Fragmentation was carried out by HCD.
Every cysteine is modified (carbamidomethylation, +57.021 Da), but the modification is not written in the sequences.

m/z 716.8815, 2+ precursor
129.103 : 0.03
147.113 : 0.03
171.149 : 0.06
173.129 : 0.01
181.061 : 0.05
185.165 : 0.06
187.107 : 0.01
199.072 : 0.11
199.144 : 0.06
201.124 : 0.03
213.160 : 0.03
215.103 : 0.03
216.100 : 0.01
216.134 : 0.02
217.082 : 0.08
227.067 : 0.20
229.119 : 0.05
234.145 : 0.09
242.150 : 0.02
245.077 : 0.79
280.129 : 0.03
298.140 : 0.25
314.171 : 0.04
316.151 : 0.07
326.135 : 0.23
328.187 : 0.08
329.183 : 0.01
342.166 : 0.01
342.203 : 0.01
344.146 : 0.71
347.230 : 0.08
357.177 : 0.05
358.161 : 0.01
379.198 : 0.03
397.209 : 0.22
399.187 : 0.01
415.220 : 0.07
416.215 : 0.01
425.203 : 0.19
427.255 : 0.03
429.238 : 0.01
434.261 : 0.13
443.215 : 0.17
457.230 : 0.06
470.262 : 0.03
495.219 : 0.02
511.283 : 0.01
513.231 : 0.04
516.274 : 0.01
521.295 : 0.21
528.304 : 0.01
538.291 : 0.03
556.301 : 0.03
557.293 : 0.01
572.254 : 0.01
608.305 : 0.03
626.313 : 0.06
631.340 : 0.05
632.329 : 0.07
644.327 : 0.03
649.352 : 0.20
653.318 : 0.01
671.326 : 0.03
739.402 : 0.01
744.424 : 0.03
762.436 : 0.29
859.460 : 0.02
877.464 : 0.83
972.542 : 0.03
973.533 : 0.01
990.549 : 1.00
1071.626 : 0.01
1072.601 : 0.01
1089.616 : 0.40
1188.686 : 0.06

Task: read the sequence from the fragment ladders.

The precursor has m/z 716.8815 and charge 2+, which gives a neutral mass of 1431.748 Da.

y-ion series, C-terminus onward, starting at 19.018 (water plus a proton):
y1 147.113: +128.095 = K
y2 234.145: +87.032 = S
y3 347.230: +113.085 = L/I
y4 434.261: +87.031 = S
y5 521.295: +87.034 = S
y6 649.352: +128.057 = Q
y7 762.436: +113.084 = L/I
y8 877.464: +115.028 = D
y9 990.549: +113.085 = L/I
y10 1089.616: +99.067 = V
y11 1188.686: +99.070 = V
The gap from the last y ion to the whole peptide (MH+) is 244.07, which corresponds to a gap, perhaps D + E, or M(+15.99) + P

b ladder as read from the N-terminus, with a proton (1.007) as the base:
b2 245.077: +244.070 = a gap, perhaps D + E, or M(+15.99) + P
b3 344.146: +99.069 = V
b4 443.215: +99.069 = V
b5 556.301: +113.086 = L/I
b6 671.326: +115.025 = D

Together the steps give [gap 244.070]VVLDLQSSLSK, with each open stretch written as its mass. Leu and Ile weigh the same, so both are written L.

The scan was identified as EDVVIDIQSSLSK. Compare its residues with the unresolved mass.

244.070: ED, 244.070 by calculation
The whole peptide comes to 1431.746 Da, against 1431.748 measured.

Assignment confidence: very high
Fragment annotation:
m/z 147.113: y1+
m/z 234.145: y2+
m/z 347.230: y3+
m/z 434.261: y4+
m/z 521.295: y5+
m/z 649.352: y6+
m/z 762.436: y7+
m/z 877.464: y8+
m/z 990.549: y9+
m/z 1089.616: y10+
m/z 1188.686: y11+
m/z 245.077: b2+
m/z 344.146: b3+
m/z 443.215: b4+
m/z 556.301: b5+
m/z 671.326: b6+
m/z 129.103: y1-H2O+
m/z 216.134: y2-H2O+
m/z 631.340: y6-H2O+
m/z 632.329: y6-NH3+
m/z 744.424: y7-H2O+
m/z 859.460: y8-H2O+
m/z 972.542: y9-H2O+
m/z 227.067: b2-H2O+
m/z 326.135: b3-H2O+
m/z 425.203: b4-H2O+
m/z 538.291: b5-H2O+
m/z 653.318: b6-H2O+
m/z 217.082: a2+
m/z 316.151: a3+
m/z 415.220: a4+
m/z 528.304: a5+
m/z 171.149: int VV-CO
m/z 173.129: int SL-CO
m/z 185.165: int VI-CO
m/z 187.107: int DV-CO
m/z 199.144: int VV
m/z 201.124: int SL
m/z 213.160: int VI
m/z 215.103: int DV
m/z 216.100: int QS
m/z 229.119: int ID
m/z 242.150: int IQ
m/z 314.171: int DVV
m/z 328.187: int VID
m/z 329.183: int IQS
m/z 342.203: int IDI
m/z 357.177: int DIQ
m/z 416.215: int IQSS
m/z 427.255: int DVVI
m/z 470.262: int IDIQ